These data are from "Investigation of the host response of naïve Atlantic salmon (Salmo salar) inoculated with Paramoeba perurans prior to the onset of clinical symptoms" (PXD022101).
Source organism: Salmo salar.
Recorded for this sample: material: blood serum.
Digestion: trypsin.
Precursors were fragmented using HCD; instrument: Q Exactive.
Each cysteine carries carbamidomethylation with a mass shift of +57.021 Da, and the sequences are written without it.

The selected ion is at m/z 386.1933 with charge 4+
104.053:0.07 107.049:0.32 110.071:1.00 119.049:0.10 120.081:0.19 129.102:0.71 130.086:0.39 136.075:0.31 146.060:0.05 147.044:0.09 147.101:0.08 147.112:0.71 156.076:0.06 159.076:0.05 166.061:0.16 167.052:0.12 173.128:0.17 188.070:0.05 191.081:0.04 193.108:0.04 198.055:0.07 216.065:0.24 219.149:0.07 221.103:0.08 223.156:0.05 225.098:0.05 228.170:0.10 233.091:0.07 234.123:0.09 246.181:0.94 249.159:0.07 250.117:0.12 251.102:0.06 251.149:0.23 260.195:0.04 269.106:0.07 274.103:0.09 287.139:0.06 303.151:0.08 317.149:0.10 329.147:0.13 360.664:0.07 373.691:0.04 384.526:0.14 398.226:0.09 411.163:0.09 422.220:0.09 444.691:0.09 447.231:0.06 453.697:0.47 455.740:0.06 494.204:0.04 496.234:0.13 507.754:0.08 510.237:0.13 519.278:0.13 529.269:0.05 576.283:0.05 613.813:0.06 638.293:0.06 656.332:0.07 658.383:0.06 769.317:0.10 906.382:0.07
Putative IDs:
  NYIHMNIHSADVK: 99%
Modified residues: none
Molecular formula: C67H104N20O20S
Matched intensity: 58%
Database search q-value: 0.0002
Protein match: LOW QUALITY PROTEIN: complement C3 (LOC106586139, A0A1S3PMF1)
Location: 451-463
Organism: Salmo salar
Measured neutral mass: 1540.744 Da
Order taken from the database: N1-Y2, M5-I7, S9-D11
Fragment ions: 104.053 = imm M, 110.071 = imm H, 129.102 = y1-H2O, 130.086 = y1-NH3, 136.075 = imm Y, 147.112 = y1, 159.076 = internal SA, 223.156 = internal IH-CO, 225.098 = internal HS, 228.170 = y2-H2O, 246.181 = y2, 250.117 = a2, 251.149 = internal IH, 269.106 = internal HM, 274.103 = internal SAD, 384.526 = y10(3+), 411.163 = internal HSAD, 422.220 = y11(3+), 496.234 = internal IHMN, 507.754 = y9(2+), 519.278 = y5, 576.283 = y10(2+), 656.332 = y6